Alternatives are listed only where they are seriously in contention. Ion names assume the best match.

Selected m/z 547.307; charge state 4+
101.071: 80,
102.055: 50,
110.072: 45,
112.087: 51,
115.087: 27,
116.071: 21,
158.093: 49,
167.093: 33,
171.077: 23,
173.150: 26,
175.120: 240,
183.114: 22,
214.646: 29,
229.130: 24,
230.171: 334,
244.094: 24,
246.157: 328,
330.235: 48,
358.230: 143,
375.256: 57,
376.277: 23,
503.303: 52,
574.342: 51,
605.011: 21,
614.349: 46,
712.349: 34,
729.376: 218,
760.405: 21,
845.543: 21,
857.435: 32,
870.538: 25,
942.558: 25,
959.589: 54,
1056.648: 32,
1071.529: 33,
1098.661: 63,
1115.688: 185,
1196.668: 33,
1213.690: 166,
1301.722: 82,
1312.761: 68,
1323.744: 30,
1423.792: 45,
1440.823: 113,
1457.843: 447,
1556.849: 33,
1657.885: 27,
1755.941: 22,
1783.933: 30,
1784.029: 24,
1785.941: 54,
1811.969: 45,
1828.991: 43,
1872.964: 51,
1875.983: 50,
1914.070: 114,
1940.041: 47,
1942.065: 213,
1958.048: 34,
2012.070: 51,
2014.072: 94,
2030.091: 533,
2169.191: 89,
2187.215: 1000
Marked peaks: 175.120 y1+ +R, 246.157 y2+ +A, 845.543 y5+ +IK(+229.16)E, 959.589 y6+ +N, 1115.688 y7+ +R, 1457.843 y10+ +QVD, 1828.991 y13+ +QQD, 358.230 b1+ +(+229.16)-Q, 614.349 b3+ +QQ, 729.376 b4+ +D, 857.435 b5+ +Q, 1071.529 b7+ +VD, 158.093 y1-NH3+, 229.130 y2-NH3+, 942.558 y6-NH3+, 1098.661 y7-NH3+, 1213.690 y8-NH3+, 1312.761 y9-NH3+, 1440.823 y10-NH3+, 1811.969 y13-NH3+, 712.349 b4-NH3+, 330.235 a1+, 244.094 int QD, 101.071 Q immonium, 102.055 E immonium, 112.087 R-NH3 immonium, 230.171 tag ion
Ranking:
1. (+229.16)-QQQDQVDRNIK(+229.16)EAR - 99%
Mods: a TMT 6/10/11-plex tag on the N-terminus and a TMT 6/10/11-plex tag on K11
Intensity explained: 48%
Taxon: Homo sapiens
Precursor neutral mass: 2185.199 Da

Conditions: The sample was prepared from Homo sapiens. Recorded for this sample: strain: iPSC line with NKX2-1 GFP and SFTPC tdTomato reporters; material: iPSC-derived alveolar epithelial type 2 cells; genotype: doxycycline-inducible KRAS G12D in AAVS1; extract: whole proteome; tmt mix: doxycycline vs vehicle. The protein sample was treated with trypsin for digestion. Run on Q Exactive HF-X. Fragment peaks have been charge-reduced to 1+ wherever their charge could be determined.